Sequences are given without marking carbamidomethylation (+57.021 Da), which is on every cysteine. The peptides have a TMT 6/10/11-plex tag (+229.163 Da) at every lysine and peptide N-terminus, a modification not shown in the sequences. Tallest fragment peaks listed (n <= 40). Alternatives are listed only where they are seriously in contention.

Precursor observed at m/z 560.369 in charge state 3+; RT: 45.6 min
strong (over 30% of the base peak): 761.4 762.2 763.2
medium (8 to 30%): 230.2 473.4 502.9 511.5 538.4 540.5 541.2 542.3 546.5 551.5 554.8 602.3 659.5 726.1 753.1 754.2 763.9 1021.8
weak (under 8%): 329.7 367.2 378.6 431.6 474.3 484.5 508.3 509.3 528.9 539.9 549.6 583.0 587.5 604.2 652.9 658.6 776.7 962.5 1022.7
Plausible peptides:
- KAPPPTRPK	probable
Calculated mass: 1678.0862 Da | Matched intensity: 17% | Bonds covered: 3 of 8 | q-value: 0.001 | Protein's organism: Homo sapiens | Precursor neutral mass: 1678.085 Da | Stretches of unproven order: P3-R7, P8-K9
Assigned peaks:
| m/z | ion |
|---|---|
| 329.7 | b2^2+ |
| 473.4 | y2 |
| 474.3 | y2 isotope |
| 511.5 | y7^2+ |
| 554.8 | p-18^3+ |
| 587.5 | b1 |
| 604.2 | b7^2+ |
| 658.6 | b2 |
| 1021.8 | y7 |
| 1022.7 | y7 isotope |

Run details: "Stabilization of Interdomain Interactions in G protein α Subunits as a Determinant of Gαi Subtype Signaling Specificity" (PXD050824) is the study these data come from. Origin (species): Homo sapiens. Digestion of the proteins employed trypsin. Note that the data were acquired on Orbitrap Fusion with CID fragmentation. Fragment masses are of low resolution, good to about 0.5 m/z.